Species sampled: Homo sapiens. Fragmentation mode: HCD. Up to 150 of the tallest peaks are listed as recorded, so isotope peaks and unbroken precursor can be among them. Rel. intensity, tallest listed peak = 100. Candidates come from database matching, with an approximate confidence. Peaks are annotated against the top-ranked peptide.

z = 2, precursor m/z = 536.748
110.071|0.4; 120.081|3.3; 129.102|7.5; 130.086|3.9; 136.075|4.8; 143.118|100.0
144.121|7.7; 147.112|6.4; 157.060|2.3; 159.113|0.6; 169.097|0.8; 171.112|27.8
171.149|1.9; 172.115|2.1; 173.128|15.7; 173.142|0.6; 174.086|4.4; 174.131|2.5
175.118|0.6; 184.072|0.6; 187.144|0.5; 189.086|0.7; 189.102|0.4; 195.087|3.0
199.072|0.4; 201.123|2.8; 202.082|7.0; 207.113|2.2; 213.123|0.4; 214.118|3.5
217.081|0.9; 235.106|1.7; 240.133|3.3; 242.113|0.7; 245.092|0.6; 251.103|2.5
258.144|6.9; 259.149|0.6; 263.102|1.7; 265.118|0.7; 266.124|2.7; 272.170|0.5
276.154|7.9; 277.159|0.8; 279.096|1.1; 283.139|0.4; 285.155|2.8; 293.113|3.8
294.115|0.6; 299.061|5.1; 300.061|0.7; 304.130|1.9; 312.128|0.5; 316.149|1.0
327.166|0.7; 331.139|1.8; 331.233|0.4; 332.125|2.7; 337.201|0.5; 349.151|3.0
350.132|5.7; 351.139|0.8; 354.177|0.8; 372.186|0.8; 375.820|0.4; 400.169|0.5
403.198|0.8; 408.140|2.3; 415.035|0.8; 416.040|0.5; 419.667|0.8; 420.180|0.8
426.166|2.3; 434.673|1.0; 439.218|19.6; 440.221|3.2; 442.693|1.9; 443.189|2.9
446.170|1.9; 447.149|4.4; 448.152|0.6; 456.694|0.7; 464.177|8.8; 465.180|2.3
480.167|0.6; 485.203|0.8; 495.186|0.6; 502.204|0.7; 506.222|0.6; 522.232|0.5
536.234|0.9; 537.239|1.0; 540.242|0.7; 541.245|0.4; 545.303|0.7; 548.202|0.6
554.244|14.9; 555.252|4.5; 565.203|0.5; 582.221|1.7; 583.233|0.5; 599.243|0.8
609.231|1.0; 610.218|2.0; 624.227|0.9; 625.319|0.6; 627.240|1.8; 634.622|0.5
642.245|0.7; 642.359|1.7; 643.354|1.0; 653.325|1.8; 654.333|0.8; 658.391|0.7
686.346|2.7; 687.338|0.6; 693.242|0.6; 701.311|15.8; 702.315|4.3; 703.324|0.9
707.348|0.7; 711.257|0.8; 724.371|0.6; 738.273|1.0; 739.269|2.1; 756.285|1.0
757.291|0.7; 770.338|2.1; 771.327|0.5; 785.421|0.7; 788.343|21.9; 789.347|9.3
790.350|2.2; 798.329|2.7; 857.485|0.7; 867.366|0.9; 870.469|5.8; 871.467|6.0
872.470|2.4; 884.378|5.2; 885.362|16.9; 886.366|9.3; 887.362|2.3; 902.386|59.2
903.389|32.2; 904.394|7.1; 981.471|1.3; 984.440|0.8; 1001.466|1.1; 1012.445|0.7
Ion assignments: 120.081 imm(F); 129.102 y1-H2O; 130.086 y1-NH3; 136.075 imm(Y); 143.118 a2; 144.121 a2 isotope; 147.112 y1; 171.112 b2; 172.115 b2 isotope; 174.086 internal NS-CO; 184.072 internal NS-H2O; 202.082 internal NS; 207.113 internal SF-CO; 214.118 internal VN; 235.106 internal SF; 251.103 internal DY-CO; 258.144 y2-H2O; 259.149 y2-H2O isotope; 263.102 internal FD; 265.118 internal YE-CO; 276.154 y2; 277.159 y2 isotope; 279.096 internal DY; 285.155 b3; 293.113 internal YE; 294.115 internal YE isotope; 331.139 internal NSF-H2O; 332.125 internal SFD-H2O; 349.151 internal NSF; 350.132 internal SFD; 351.139 internal SFD isotope; 354.177 b4-H2O; 372.186 b4; 408.140 internal DYE; 426.166 internal FDY; 439.218 y3; 440.221 y3 isotope; 442.693 y7-H2O++; 443.189 y7-NH3++; 464.177 internal NSFD; 465.180 internal NSFD isotope; 536.234 y4-H2O; 554.244 y4; 555.252 y4 isotope; 701.311 y5; 702.315 y5 isotope; 703.324 y5 2nd isotope; 770.338 y6-H2O; 788.343 y6; 789.347 y6 isotope; 790.350 y6 2nd isotope; 884.378 y7-H2O; 885.362 y7-NH3; 886.366 y7-NH3 isotope; 887.362 y7-NH3 2nd isotope; 902.386 y7; 903.389 y7 isotope; 904.394 y7 2nd isotope
Sequence: AVNSFDYEK
Posterior probability: 0.99
Formula: C48H69N11O17; Intensity explained: 79%; Protein match: Protocadherin alpha-C2 (PCDHAC2, Q9Y5I4); Protein positions: 533-541; Protein's organism: Homo sapiens; Precursor neutral mass: 1071.481 Da; Order taken from the database: A1-V2